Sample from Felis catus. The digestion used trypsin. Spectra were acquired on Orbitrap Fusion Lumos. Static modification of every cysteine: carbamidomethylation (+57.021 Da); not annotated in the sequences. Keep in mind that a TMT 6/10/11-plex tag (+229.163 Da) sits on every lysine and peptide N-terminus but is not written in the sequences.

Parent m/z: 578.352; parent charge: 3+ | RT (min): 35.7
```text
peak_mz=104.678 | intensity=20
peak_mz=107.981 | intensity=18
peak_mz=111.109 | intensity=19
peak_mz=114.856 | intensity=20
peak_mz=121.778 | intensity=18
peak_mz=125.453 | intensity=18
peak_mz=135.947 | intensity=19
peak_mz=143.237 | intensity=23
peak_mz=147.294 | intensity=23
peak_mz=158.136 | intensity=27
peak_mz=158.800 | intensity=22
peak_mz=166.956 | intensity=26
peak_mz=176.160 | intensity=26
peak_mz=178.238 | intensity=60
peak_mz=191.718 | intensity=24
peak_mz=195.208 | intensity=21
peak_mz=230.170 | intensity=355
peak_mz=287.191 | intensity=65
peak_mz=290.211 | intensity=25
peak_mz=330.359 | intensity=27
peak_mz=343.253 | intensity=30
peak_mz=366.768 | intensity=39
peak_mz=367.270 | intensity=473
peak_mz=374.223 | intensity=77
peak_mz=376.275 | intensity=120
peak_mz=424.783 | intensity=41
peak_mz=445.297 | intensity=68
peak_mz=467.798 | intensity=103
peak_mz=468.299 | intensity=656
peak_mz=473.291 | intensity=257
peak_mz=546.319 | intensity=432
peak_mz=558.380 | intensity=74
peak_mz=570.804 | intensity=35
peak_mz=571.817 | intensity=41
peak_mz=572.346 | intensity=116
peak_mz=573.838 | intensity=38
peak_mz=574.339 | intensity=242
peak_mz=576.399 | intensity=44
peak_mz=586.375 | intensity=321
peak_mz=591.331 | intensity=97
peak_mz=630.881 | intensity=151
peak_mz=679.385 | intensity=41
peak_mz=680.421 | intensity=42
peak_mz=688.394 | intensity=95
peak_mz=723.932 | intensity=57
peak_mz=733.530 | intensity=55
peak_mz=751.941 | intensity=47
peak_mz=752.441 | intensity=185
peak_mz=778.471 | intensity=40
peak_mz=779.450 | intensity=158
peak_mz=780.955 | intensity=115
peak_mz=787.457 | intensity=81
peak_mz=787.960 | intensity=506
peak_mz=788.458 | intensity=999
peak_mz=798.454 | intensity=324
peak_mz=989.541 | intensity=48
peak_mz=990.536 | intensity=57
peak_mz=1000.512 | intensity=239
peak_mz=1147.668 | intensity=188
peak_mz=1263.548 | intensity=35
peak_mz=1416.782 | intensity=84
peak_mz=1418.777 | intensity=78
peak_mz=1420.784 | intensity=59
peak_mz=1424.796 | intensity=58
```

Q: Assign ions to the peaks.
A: 376.275 [y_1]; 733.530 [y_2]; 367.270 [y_2^2]; 424.783 [y_3^2]; 468.299 [y_4^2]; 1147.668 [y_6]; 574.339 [y_6^2]; 630.881 [y_7^2]; 680.421 [y_8^2]; 723.932 [y_9^2]; 287.191 [b_1]; 374.223 [b_2]; 473.291 [b_3]; 586.375 [b_4]; 798.454 [b_6]; 1000.512 [b_8]; 679.385 [b_9^2]; 445.297 [a_3]; 558.380 [a_4]; 572.346 [precursor-H2O^3]; 230.170 [intact tag]

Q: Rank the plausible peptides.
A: GSVLPN[Deamidated]SDKK
Probability correct: 99%
Next best: none in contention

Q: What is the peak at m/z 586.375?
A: The peak at m/z 586.375 is assigned to b_4, which represents the first 4 residues (GSVL), charge 1+.

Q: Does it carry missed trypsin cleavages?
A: 1: after K9.

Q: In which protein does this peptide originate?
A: Sterol carrier protein 2 (SCP2, A0ABI7ZBT2), residues 498 to 507.

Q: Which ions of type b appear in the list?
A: b1, b2, b3, b4, b6, b8 and b9.